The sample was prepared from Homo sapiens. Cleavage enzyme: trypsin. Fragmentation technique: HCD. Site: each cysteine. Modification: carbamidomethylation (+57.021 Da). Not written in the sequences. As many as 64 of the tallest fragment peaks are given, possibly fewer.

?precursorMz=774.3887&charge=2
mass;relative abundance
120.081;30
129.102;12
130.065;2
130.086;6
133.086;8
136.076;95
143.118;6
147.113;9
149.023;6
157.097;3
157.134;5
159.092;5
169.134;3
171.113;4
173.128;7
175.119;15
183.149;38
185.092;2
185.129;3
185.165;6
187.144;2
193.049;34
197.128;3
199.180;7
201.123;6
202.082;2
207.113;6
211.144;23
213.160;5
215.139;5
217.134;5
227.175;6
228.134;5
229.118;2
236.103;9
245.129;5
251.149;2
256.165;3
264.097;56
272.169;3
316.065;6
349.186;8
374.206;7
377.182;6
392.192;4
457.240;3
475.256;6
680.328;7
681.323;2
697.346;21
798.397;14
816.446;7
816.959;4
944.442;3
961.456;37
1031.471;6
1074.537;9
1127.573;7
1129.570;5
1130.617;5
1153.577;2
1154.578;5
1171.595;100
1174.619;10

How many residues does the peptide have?
Peptide length = 12 residues.

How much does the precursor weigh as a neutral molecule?
Neutral mass = 2 × (m/z − 1.00728) = 1546.763 Da.

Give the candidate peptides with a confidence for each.
- [+43.0058]-GYIPIYTPFFMR - confident

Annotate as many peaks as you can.
- 120.081: Imm-F
- 136.076: Imm-Y
- 175.119: y1
- 183.149: int(IP-CO)
- 211.144: int(IP)
- 217.134: int(PF-CO)
- 236.103: a2
- 245.129: int(PF)
- 264.097: b2
- 349.186: a3
- 374.206: int(YIP)
- 377.182: b3
- 475.256: int(PIYT)
- 680.328: y5-NH3
- 697.346: y5
- 798.397: y6
- 944.442: y7-NH3
- 961.456: y7
- 1074.537: y8
- 1153.577: y9-H2O
- 1154.578: y9-NH3
- 1171.595: y9

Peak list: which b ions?
b2 and b3.